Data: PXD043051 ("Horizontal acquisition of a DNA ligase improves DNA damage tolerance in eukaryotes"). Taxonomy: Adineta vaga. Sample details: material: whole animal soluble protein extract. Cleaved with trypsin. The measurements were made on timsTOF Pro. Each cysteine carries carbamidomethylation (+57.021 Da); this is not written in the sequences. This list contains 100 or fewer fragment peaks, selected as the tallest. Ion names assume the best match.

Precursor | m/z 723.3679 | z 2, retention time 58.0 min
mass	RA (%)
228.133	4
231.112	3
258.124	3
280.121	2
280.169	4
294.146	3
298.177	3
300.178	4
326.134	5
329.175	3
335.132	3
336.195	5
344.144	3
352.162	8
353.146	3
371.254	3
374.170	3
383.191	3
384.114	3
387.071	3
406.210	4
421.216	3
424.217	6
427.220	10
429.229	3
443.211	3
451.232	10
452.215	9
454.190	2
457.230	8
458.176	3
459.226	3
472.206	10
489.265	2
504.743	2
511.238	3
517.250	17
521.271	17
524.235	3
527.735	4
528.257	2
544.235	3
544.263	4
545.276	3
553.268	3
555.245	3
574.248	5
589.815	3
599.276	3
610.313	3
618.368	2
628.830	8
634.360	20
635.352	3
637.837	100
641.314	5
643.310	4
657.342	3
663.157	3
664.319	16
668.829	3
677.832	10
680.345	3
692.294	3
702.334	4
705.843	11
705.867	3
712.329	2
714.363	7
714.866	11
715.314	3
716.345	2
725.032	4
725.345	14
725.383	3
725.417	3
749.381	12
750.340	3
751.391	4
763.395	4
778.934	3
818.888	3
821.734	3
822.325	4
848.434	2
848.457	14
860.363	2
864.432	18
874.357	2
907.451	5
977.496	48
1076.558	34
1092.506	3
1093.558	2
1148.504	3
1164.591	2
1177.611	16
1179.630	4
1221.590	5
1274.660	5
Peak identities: internal PTV at 298.18, internal EVD-H2O at 326.13, internal EVD at 344.14, b4-H2O at 352.16, b4-NH3 at 353.15, internal PTVE at 427.22, internal VEVD at 443.21, b5-H2O at 451.23, b5-NH3 at 452.22, internal EVDL at 457.23, y4 at 521.27, y11-H2O^2 at 628.83, y5 at 634.36, y11^2 at 637.84, internal PTVEVD at 641.31, precursor-H2O^2 at 714.36, precursor-NH3^2 at 714.87, y6 at 749.38, y7 at 848.46, b9-H2O at 907.45, y8 at 977.50, y9 at 1076.56, y10 at 1177.61, y11 at 1274.66
Call: GNPTVEVDLWTSK [firm, 99%]
Modifications: none | Mass error: +1.0 ppm | Matched intensity: 54% | Cleavages seen: 8 of 12 | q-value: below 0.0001 | Precursor neutral mass: 1444.721 Da | Stretches of unproven order: G1-N2, W10-K13